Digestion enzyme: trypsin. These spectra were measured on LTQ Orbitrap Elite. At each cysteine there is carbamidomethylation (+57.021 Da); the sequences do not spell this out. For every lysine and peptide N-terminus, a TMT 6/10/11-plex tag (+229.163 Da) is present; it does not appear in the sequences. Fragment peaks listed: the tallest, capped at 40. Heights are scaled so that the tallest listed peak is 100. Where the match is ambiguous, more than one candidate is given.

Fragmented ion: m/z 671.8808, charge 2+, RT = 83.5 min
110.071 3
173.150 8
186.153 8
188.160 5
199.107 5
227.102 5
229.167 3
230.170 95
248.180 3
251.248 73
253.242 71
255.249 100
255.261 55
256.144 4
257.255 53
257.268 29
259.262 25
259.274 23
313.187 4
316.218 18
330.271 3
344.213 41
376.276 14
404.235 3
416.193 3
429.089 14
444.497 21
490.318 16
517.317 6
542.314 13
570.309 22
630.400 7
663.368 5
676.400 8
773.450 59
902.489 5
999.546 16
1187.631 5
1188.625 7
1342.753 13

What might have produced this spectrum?
NPEPWNK (confidence 99%)

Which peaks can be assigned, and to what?
  376.28 y1
  490.32 y2
  676.40 y3
  773.45 y4
  902.49 y5
  999.55 y6
  344.21 b1
  570.31 b3
  316.22 a1
  542.31 a3
  663.37 precursor-NH3 2+
  1342.75 precursor
  230.17 whole tag

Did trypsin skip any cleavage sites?
No, none.

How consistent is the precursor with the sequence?
From the calculated m/z, 671.8796, an error of +1.8 ppm follows.

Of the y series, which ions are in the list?
y1, y2, y3, y4, y5 and y6.

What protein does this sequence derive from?
Cytochrome c oxidase subunit NDUFA4 (A0A3Q2DK13), residues 64 to 70 (not unique: other genes encoding it, 2).